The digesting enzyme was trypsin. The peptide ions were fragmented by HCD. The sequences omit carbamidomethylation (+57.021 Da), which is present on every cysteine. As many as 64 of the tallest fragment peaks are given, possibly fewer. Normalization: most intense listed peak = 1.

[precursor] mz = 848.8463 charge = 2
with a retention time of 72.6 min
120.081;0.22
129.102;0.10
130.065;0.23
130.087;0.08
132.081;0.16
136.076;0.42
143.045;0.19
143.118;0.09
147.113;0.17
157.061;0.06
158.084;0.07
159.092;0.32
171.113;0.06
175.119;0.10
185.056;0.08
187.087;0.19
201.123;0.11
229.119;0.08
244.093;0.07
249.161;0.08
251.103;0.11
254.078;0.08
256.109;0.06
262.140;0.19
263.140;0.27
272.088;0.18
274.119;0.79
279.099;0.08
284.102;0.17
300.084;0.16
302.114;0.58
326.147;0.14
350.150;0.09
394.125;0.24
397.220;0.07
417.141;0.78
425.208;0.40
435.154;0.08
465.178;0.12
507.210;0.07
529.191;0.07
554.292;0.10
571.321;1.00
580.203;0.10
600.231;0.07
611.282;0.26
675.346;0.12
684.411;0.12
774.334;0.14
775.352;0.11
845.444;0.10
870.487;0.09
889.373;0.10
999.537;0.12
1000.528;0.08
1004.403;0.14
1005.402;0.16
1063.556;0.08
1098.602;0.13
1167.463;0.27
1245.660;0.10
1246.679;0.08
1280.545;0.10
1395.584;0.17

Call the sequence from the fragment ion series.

Neutral precursor mass: 1695.678 Da, from m/z 848.8463 at charge 2+.

y series, read from the C-terminus, starting from water plus a proton (19.018):
y1 147.113: +128.095 = K
y2 262.140: +115.027 = D
y3 425.208: +163.068 = Y
y4 611.282: +186.074 = W
y6 889.373: +278.091 = maybe D + Y, or F + M, or M + M(+15.99); order not shown
y7 1004.403: +115.030 = D
y8 1167.463: +163.060 = Y
y9 1280.545: +113.082 = L/I
y10 1395.584: +115.039 = D
From the last y ion up to MH+: 301.10 = maybe D + W; order not shown

b series, read from the N-terminus, beginning at a proton (1.007):
b2 302.114: +301.107 = maybe D + W; order not shown
b3 417.141: +115.027 = D

The steps fix <301.107>DLYD<278.091>WYDK, where a mass stands for residues that they leave open. Each L may be isoleucine.

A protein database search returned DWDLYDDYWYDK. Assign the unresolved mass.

Gap 301.107 -> DW (301.106)
Gap 278.091 -> DY (278.090)
Total: 1695.673 Da calculated, 1695.678 Da from the precursor.

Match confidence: very high
Identified fragments: 129.102 is y1-H2O | 130.087 is y1-NH3 | 136.076 is Y immonium | 147.113 is y1 | 159.092 is W immonium | 201.123 is DL-CO internal | 229.119 is DL internal | 251.103 is YD-CO internal | 262.140 is y2 | 274.119 is a2 | 279.099 is YD internal | 284.102 is b2-H2O | 302.114 is b2 | 350.150 is YW internal | 394.125 is YDD internal | 417.141 is b3 | 425.208 is y3 | 465.178 is DYW internal | 507.210 is DLYD internal | 580.203 is DDYW internal | 611.282 is y4 | 889.373 is y6 | 1004.403 is y7 | 1005.402 is y7 iso1 | 1167.463 is y8 | 1280.545 is y9 | 1395.584 is y10